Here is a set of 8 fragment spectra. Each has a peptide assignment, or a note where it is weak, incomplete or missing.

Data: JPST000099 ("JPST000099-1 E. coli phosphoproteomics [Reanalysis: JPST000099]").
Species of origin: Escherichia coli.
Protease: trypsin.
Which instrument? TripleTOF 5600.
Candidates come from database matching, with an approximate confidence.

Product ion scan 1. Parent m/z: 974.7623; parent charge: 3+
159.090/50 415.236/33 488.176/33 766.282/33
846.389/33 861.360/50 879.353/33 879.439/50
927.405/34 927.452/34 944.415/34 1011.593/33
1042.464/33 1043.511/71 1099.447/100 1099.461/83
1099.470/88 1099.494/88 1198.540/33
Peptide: MAQLNSQNGVWSC[+57.0215]TFVGYC[+57.0215]SEVC[+57.0215]PK (low)
Fragment assignments: 879.353 y(7); 1099.461 y(9); 1198.540 y(10); 944.415 b(9); 1043.511 b(10); 861.360 y(7)-H2O; 927.405 b(9)-NH3; 159.090 imm(W)

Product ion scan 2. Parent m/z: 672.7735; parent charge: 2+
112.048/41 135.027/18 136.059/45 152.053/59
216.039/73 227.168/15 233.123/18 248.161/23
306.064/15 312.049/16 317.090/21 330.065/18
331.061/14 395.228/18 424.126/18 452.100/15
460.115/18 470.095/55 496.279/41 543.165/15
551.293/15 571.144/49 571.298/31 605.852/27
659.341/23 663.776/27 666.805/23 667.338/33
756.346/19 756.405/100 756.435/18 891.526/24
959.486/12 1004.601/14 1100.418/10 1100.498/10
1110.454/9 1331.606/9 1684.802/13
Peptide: EDY[+79.9663]TPYTFTK (fairly high)
Fragment assignments: 248.161 y(2); 395.228 y(3); 496.279 y(4); 659.341 y(5); 756.405 y(6); 470.095 b(3)-H2O; 571.144 b(4)-H2O; 460.115 a(3); 663.776 prec-H2O++

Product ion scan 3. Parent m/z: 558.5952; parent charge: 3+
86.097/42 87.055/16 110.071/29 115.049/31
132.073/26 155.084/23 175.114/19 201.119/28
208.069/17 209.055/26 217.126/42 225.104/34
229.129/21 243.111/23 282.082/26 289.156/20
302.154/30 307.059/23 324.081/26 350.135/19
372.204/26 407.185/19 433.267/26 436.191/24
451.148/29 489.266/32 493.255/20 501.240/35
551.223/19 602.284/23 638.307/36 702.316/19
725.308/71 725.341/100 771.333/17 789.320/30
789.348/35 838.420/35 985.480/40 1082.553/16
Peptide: NQDLGPFISHEM[+15.9949]NR (fairly high)
Fragment assignments: 175.114 y(1); 289.156 y(2); 436.191 y(3); 789.320 y(6); 602.284 y(10)++; 243.111 b(2); 771.333 y(6)-H2O; 87.055 a(1); 86.097 imm(L/I); 110.071 imm(H)

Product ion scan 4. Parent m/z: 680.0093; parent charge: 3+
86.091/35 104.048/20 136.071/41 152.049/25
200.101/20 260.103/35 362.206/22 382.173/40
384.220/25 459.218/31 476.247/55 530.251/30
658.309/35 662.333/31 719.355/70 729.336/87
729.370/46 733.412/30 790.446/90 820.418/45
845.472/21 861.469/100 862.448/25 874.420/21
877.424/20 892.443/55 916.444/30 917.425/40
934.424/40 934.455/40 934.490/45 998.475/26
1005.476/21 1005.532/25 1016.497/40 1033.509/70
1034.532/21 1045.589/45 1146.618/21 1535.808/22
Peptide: MQAAGAQAYLVNTGWNGTGK (fairly high)
Fragment assignments: 362.206 y(4); 476.247 y(5); 662.333 y(6); 719.355 y(7); 934.424 y(9); 1033.509 y(10); 260.103 b(2); 658.309 b(7); 729.336 b(8); 1005.476 b(10); 459.218 y(5)-NH3; 916.444 y(9)-H2O; 917.425 y(9)-NH3; 1016.497 y(10)-NH3

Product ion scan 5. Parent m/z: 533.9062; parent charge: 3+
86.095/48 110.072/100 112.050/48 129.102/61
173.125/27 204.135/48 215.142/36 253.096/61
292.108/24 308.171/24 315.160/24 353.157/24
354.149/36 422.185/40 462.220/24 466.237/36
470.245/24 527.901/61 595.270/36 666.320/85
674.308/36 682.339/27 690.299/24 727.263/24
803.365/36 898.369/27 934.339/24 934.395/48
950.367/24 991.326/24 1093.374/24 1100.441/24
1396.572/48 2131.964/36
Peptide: DHTSDQLHAEFDGK (fairly high)
Fragment assignments: 204.135 y(2); 466.237 y(4); 595.270 y(5); 666.320 y(6); 803.365 y(7); 674.308 y(12)++; 253.096 b(2); 934.395 b(8); 1396.572 b(12); 129.102 y(1)-H2O; 527.901 prec-H2O+++; 86.095 imm(L/I); 110.072 imm(H)

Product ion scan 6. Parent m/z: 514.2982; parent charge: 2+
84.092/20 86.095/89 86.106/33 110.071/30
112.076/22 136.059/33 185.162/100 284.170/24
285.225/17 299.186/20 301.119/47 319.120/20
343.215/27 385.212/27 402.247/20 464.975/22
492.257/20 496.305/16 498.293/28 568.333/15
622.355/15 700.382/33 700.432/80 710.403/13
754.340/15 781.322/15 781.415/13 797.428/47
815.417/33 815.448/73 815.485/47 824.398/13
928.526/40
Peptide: VIDGQINLR (high)
Fragment assignments: 402.247 y(3); 815.448 y(7); 928.526 y(8); 385.212 b(4); 797.428 y(7)-H2O; 185.162 a(2); 86.095 imm(L/I)

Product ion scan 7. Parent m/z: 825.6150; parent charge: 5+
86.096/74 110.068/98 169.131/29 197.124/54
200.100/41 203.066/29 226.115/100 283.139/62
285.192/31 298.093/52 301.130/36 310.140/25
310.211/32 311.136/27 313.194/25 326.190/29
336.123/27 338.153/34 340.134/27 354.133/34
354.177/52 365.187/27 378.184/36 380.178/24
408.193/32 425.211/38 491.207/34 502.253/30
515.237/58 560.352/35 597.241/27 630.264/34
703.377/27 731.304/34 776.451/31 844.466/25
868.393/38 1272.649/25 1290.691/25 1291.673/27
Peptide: SDVPQGAAILGAISGAHHVHQMAEHYGVPVILHTDHC[+57.0215]AK (low)
Fragment assignments: 378.184 y(3); 515.237 y(4); 630.264 y(5); 731.304 y(6); 203.066 b(2); 1272.649 y(11)-H2O; 86.096 imm(L/I)

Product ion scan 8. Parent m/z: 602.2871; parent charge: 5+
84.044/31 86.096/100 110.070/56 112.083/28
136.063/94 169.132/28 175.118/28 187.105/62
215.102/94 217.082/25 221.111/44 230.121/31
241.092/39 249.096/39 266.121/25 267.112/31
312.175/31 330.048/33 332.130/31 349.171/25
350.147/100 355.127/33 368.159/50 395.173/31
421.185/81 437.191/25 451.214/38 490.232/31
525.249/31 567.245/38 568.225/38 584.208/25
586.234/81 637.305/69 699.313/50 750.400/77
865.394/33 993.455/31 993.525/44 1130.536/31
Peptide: ETHAM[+15.9949]LLDVLSEQHEQHQDLFNSNR (fairly high)
Fragment assignments: 175.118 y(1); 490.232 y(4); 637.305 y(5); 750.400 y(6); 993.455 y(8); 1130.536 y(9); 368.159 b(3); 586.234 b(5); 699.313 b(6); 350.147 b(3)-H2O; 421.185 b(4)-H2O; 568.225 b(5)-H2O; 215.102 int(DV); 217.082 int(SE); 84.044 imm(E-H2O); 86.096 imm(L/I); 110.070 imm(H)